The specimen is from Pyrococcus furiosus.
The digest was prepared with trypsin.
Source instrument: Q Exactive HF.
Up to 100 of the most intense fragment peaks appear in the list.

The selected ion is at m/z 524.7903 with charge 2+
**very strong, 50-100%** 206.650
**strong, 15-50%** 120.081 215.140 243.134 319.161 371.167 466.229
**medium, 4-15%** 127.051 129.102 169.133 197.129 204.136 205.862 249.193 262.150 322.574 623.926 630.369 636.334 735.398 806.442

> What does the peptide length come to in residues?
10 residues long.

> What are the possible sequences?
IEAVGIFDGK
Confidence in the match: high, 99%

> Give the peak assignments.
mz,ion
120.081,Imm-F
129.102,y1-H2O
204.136,y2
215.140,a2
243.134,b2
319.161,y3
466.229,y4
636.334,y6
735.398,y7
806.442,y8

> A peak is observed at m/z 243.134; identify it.
The identity of the m/z 243.134 peak is b2: the first 2 residues (IE), charge 1+.